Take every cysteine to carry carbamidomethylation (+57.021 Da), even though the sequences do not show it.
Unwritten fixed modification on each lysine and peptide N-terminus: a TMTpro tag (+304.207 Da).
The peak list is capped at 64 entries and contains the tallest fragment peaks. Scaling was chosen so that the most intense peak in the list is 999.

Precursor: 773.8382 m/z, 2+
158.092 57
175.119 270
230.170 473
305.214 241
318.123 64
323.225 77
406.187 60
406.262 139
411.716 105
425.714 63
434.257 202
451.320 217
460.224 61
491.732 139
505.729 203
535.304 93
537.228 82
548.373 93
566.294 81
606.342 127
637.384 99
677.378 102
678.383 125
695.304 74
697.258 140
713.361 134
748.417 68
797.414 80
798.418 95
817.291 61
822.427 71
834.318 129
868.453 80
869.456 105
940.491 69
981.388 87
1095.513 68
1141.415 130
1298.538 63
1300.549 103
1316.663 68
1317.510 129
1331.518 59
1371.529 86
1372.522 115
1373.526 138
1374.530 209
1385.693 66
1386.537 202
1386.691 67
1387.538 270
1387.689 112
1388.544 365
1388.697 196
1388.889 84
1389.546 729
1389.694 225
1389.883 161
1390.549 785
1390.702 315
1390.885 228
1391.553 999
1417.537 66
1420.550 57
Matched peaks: 175.12: y1 +R | 406.19: y3 +AC | 537.23: y4 +M | 697.26: y5 +C | 834.32: y6 +H | 981.39: y7 +F | 1141.42: y8 +C | 406.26: b1 +T | 566.29: b2 +C | 713.36: b3 +F | 425.71: b4^2 +H | 505.73: b5^2 +C | 158.09: y1-NH3 | 318.12: y2-NH3 | 817.29: y6-NH3 | 305.21: cleaved tag
Interpretation: TCFHCMACR
ID confidence: 99%
Mods: only the fixed ones
Chemical formula: C56[13C]7H100N18[15N]2O17S4
Calculated mass: 1545.6634 Da
Share of listed intensity explained: 19%
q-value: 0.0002
Protein match: Cysteine and glycine-rich protein 3 (Csrp3, P50462)
Neutral mass: 1545.662 Da

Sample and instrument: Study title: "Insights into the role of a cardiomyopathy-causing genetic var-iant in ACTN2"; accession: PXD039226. The sample was obtained from Mus musculus. The sample: strain: C57BL/6J; material: embryonic heart ventricle; time: embryonic day 15.5; multiplexed genotypes: wild type and homozygous Actn2 p.Met228Thr (6 each). Proteins were proteolysed with trypsin. Which instrument? Q Exactive HF.